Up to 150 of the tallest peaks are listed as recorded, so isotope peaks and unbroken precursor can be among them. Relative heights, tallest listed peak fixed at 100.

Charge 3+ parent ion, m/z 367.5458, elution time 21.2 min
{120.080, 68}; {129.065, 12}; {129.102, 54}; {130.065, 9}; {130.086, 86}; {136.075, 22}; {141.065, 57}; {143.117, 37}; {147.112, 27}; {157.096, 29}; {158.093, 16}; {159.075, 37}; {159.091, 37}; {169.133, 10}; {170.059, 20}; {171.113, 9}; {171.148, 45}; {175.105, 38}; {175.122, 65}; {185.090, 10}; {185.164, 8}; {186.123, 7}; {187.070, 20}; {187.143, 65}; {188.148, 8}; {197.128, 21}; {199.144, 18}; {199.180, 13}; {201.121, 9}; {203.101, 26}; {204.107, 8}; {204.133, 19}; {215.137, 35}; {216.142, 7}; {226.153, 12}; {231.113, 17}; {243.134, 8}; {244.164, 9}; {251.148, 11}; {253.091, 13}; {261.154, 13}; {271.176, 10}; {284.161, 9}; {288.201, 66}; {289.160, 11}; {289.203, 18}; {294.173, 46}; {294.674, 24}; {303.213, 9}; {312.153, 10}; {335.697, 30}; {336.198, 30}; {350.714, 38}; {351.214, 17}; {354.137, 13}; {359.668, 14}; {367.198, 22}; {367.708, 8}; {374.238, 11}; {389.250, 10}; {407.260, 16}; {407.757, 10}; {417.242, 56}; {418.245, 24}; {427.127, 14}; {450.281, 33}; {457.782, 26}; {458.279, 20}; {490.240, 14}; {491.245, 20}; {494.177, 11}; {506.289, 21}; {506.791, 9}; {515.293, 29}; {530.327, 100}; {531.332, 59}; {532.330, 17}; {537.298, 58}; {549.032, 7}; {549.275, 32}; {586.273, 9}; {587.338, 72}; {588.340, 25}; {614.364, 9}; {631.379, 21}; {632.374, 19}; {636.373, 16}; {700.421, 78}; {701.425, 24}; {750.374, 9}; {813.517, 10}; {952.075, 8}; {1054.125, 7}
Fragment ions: 175.122 [y1], 303.213 [y2], 450.281 [y3], 587.338 [y4], 294.173 [y4(2+)], 700.421 [y5], 350.714 [y5(2+)], 813.517 [y6], 407.260 [y6(2+)], 457.782 [y7(2+)], 515.293 [y8(2+)], 187.070 [b2], 158.093 [y1-NH3], 506.289 [y8-H2O(2+)], 159.075 [a2], 120.080 [imm F], 294.674 [y4(2+) iso1], 351.214 [y5(2+) iso1], 506.791 [y8-H2O(2+) iso1], 588.340 [y4 iso1], 701.425 [y5 iso1]
Interpretation: ADTIIHFKR, 99%
Modifications: none | Formula: C50H81N15O13 | Monoisotopic mass: 1099.6138 Da | Mass error: +1.6 ppm | Intensity explained: 30% | Cleavages seen: 8 of 8 | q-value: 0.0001 | Source protein: RNA helicase (ddx-19, Q22308) | Residues the ladder does not order: none

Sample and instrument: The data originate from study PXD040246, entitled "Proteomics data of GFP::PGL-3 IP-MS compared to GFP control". The analysed material came from Caenorhabditis elegans. Sample conditions: material: embryos; treatment: heat stress (26 °C); extract: GFP-Trap immunoprecipitation. enzyme=trypsin. The measurements used Orbitrap Exploris 480 as the mass spectrometer and HCD for fragmentation.